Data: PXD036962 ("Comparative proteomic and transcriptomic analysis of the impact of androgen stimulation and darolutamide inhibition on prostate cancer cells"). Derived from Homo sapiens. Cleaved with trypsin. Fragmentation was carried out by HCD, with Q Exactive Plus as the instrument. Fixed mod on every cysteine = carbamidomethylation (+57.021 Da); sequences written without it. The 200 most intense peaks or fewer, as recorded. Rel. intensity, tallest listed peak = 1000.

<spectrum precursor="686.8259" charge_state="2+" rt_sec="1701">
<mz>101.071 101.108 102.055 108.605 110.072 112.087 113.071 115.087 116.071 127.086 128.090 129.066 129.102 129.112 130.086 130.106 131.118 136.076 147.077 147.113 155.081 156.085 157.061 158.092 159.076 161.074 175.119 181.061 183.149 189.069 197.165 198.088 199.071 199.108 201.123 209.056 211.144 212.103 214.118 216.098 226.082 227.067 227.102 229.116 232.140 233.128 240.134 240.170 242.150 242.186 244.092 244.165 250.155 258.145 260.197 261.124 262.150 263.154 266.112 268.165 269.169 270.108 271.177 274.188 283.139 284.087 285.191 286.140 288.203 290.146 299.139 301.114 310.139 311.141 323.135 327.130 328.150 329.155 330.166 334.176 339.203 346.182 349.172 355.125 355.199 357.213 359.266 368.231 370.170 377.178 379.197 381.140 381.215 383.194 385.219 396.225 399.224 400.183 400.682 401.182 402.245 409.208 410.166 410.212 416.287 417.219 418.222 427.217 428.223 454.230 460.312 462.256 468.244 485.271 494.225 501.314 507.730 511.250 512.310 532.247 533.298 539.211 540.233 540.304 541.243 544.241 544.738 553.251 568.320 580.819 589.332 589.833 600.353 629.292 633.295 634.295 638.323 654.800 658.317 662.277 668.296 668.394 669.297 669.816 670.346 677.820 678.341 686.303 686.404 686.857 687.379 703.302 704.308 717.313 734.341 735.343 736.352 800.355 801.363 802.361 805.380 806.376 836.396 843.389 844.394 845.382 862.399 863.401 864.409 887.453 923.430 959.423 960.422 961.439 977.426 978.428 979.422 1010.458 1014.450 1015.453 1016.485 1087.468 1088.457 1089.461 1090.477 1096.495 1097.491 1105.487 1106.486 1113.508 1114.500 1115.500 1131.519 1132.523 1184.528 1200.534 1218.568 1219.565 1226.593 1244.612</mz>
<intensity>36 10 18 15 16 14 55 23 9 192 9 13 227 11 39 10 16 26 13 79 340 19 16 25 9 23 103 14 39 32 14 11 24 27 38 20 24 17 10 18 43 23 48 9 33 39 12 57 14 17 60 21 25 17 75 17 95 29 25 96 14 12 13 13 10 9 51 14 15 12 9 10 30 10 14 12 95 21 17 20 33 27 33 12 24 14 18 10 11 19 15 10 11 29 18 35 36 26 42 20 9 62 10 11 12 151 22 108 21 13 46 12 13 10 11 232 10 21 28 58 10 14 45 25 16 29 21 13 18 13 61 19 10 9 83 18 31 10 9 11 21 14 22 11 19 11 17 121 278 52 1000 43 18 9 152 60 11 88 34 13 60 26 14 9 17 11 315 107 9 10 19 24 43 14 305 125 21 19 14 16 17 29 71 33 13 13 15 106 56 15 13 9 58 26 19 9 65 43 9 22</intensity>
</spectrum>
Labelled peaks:
y1 +R: 175.119
y2 +G: 232.140
y3 +N: 346.182
y4 +A: 417.219
y5 +D: 532.247
y6 +T: 633.295
y7 +T: 734.341
y8 +A: 805.380
y9 +G: 862.399
y10 +D: 977.426
y11 +Q: 1105.487
y11++: 553.251
y12 +L: 1218.568
y13++ +P: 658.317
b2 +GP: 155.081
b3 +L: 268.165
b4 +Q: 396.225
b5 +D: 511.250
y1-NH3: 158.092
y7-NH3: 717.313
y9-H2O: 844.394
y10-H2O: 959.423
y11-H2O: 1087.468
y11-NH3: 1088.457
y11-H2O++: 544.241
b3-H2O: 250.155
b4-NH3: 379.197
b5-NH3: 494.225
a2: 127.086
a3: 240.170
a4: 368.231
prec-H2O++: 677.820
int(GA): 129.066
int(PL-CO): 183.149
int(PL): 211.144
int(QD-CO): 216.098
int(LQ): 242.150
int(QD): 244.092
int(QDG): 301.114
int(PLQ): 339.203
int(PLQD): 454.230
immonium Q: 101.071
immonium R-NH3: 112.087
immonium R: 129.112
a2 M+1: 128.090
b2 M+1: 156.085
b3 M+1: 269.169
y4 M+1: 418.222
y11-H2O++ M+1: 544.738
y6 M+1: 634.295
y7 M+1: 735.343
y7 M+2: 736.352
y8 M+1: 806.376
y9 M+1: 863.401
y9 M+2: 864.409
y10 M+1: 978.428
y10 M+2: 979.422
y11-NH3 M+1: 1089.461
y11 M+1: 1106.486
y12 M+1: 1219.565
Top candidate: GPLQDGATTDANGR
Certainty: almost certain
Other candidates: none in contention
Mods: none | Precursor mass error: -0.5 ppm | Bond coverage: 13 of 13 | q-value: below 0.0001 | Measured neutral mass: 1371.637 Da | Residues the ladder does not order: none
Looks chimeric with: KIDENENNGVLK (2+, m/z 686.86): y1 147.113, b2 242.186, y2 260.197, b3 357.213, y3 359.266, y4 416.287, y8 887.453, b9 1014.450, b10 1113.508, y10 1131.519, b11 1226.593, y11 1244.612